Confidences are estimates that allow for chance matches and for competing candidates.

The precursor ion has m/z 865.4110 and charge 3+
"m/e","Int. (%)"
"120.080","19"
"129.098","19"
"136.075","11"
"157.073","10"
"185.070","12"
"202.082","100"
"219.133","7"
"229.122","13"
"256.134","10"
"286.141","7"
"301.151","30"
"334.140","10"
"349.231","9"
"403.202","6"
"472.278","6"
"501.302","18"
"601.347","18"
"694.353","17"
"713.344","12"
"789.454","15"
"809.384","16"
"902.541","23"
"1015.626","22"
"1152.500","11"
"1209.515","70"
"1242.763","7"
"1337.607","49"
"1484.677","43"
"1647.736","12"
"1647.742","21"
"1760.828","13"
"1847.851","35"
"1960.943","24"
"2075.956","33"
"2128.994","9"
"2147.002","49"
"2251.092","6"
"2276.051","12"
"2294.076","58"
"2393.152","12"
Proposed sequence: SNVFADLSLYFKGNNDDNEYLR
Assignment confidence: very strong, 99%
Modifications: none; Formula: C115H168N30O39; Calculated monoisotopic mass: 2593.2085 Da; Precursor mass error: +1.0 ppm; Share of listed intensity explained: 73%; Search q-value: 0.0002; Order not shown by the fragments: S1-N2, N14-D16, N18-R22
Peaks accounted for: y5 694.35; y6 809.38; y9 1152.50; y10 1209.52; y11 1337.61; y12 1484.68; y13 1647.74; y14 1760.83; y15 1847.85; y16 1960.94; y17 2075.96; y18 2147.00; y19 2294.08; y20 2393.15; b2 202.08; b3 301.15; y18-H2O 2128.99; y19-H2O 2276.05; FAD internal 334.14; imm. F 120.08; imm. Y 136.08

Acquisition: Proteolytic enzyme: trypsin.